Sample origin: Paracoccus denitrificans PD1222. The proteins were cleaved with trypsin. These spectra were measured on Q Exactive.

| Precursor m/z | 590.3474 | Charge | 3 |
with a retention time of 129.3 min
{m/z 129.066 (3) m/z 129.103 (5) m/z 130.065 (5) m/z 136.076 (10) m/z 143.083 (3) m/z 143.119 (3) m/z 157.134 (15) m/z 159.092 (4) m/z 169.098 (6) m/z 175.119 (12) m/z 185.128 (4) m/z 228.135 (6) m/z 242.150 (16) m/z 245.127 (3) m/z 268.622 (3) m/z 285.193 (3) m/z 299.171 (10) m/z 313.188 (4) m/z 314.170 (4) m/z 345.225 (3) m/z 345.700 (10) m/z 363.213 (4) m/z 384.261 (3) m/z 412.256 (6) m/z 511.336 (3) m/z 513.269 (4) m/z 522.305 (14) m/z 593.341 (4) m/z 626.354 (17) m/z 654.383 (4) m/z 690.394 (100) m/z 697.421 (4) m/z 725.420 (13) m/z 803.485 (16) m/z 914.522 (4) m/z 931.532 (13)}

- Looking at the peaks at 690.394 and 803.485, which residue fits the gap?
  Subtraction gives 113.091, which matches the residue mass of leucine or isoleucine (L/I) (113.084).

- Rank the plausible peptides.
  1. LAGAVVDVIQIPAFLSR [near certain]

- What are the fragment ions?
  internal AG at 129.066; a2 at 157.134; internal PA at 169.098; y1 at 175.119; b2 at 185.128; internal GAV at 228.135; b3 at 242.150; y2-NH3 at 245.127; a4 at 285.193; internal AGAV at 299.171; b4 at 313.188; internal VVD at 314.170; y6++ at 345.700; a5 at 384.261; b5 at 412.256; y4 at 522.305; y5 at 593.341; b7 at 626.354; y6 at 690.394; a8 at 697.421; b8 at 725.420; y7 at 803.485; y8 at 931.532

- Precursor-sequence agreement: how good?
  The theoretical value, m/z 590.3488, yields a relative error of -2.4 ppm.

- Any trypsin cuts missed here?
  No missed cleavages.